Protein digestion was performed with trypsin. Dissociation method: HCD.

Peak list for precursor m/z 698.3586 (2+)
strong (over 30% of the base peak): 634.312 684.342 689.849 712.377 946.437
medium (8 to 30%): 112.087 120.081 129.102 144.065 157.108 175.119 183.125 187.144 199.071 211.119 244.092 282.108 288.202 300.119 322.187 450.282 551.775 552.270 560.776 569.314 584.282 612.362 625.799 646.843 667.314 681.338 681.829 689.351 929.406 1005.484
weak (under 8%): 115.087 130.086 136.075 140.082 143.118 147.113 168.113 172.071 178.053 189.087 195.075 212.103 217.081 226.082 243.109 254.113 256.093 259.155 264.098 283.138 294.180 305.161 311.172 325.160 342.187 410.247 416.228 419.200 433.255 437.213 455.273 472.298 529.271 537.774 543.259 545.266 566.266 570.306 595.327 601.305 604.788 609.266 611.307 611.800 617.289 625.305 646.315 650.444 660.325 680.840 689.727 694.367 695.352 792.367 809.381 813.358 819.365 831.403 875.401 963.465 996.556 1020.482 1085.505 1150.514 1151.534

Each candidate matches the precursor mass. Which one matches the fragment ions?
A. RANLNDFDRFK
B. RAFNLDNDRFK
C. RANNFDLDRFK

(A)

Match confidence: 0.99
Fragment matches:
147.11  y1
294.18  y2
450.28  y3
712.38  y5
342.19  b3
455.27  b4
569.31  b5
684.34  b6
831.40  b7
946.44  b8
551.78  b9(2+)
625.31  b10(2+)
129.10  y1-18
130.09  y1-17
433.26  y3-17
694.37  y5-18
695.35  y5-17
611.31  y10-18(2+)
611.80  y10-17(2+)
211.12  b2-17
325.16  b3-17
667.31  b6-17
929.41  b8-17
1085.51  b9-17
543.26  b9-17(2+)
689.35  precursor-18(2+)
689.85  precursor-17(2+)
419.20  int FDR
112.09  R-17 immonium
120.08  F immonium